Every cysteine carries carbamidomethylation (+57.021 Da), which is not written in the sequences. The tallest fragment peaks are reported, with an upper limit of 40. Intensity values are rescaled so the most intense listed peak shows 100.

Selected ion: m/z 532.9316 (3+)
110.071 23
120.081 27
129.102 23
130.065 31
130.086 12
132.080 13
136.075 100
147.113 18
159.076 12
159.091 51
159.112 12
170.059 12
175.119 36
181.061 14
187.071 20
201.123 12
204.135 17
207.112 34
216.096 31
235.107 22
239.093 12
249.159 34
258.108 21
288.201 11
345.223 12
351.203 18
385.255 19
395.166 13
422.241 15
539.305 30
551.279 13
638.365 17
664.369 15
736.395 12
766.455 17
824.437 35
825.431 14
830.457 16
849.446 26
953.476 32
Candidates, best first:
1. WTGEAVEGEVGHVAR [90%]
Mods: none; Monoisotopic mass: 1595.7692 Da; Precursor error: +2.3 ppm; Intensity explained: 28%; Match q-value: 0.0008; Measured neutral mass: 1595.773 Da
Peak annotations:
m/z 110.071: Imm-H
m/z 159.091: Imm-W
m/z 175.119: y1
m/z 258.108: int GEA
m/z 345.223: y3
m/z 539.305: y5
m/z 638.365: y6
m/z 824.437: y8
m/z 953.476: y9

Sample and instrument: The enzyme used for digestion was trypsin. Note that the data were acquired on Q Exactive with HCD fragmentation.